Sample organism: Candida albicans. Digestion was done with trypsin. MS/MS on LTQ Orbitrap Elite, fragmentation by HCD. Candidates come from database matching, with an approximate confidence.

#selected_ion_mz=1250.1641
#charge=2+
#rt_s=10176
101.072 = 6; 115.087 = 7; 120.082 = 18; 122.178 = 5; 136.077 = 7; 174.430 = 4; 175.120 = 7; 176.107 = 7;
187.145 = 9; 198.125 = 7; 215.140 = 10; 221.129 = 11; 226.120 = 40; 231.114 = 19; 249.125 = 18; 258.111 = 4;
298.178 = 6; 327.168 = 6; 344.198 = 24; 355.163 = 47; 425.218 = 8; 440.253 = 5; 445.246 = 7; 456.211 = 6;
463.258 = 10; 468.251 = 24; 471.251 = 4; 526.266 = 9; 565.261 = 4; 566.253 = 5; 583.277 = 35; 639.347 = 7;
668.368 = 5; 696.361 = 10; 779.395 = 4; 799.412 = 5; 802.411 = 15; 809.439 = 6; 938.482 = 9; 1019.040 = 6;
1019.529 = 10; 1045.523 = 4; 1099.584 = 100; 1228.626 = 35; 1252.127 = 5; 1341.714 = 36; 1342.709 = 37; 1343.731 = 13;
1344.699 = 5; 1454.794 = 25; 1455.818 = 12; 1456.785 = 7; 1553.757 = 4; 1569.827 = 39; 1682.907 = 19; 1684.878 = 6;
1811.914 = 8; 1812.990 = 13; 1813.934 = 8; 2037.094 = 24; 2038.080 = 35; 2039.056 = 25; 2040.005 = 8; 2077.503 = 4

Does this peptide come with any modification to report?
The answer is no.

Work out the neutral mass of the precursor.
2498.314 Da [(m/z − 1.00728) × 2].

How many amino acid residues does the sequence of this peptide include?
A total of 21 residues.

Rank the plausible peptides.
FTLTPQEIDILEPSIYLTSYR - 0.99

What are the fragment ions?
175.120 is y1, 425.218 is y3, 526.266 is y4, 639.347 is y5, 802.411 is y6, 1099.584 is y9, 1228.626 is y10, 1341.714 is y11, 1454.794 is y12, 1569.827 is y13, 1682.907 is y14, 2037.094 is y17, 1019.040 is y17²⁺, 249.125 is b2, 463.258 is b4, 1045.523 is b9, 231.114 is b2-H2O, 344.198 is b3-H2O, 445.246 is b4-H2O, 799.412 is b7-H2O, 221.129 is a2, 187.145 is internal TL-CO, 198.125 is internal PQ-CO, 215.140 is internal TL, 226.120 is internal PQ, 258.111 is internal QE, 298.178 is internal PSI, 327.168 is internal TPQ, 355.163 is internal PQE, 440.253 is internal LTPQ, 456.211 is internal TPQE, 468.251 is internal PQEI, 471.251 is internal EIDI, 583.277 is internal PQEID, 696.361 is internal PQEIDI, 101.072 is immonium Q, 120.082 is immonium F, 136.077 is immonium Y, 1342.709 is y11 M+1, 2038.080 is y17 M+1

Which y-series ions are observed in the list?
y1, y3, y4, y5, y6, y9, y10, y11, y12, y13, y14 and y17.

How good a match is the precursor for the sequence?
The calculated m/z comes out at 1250.1545, for an error of +7.7 ppm.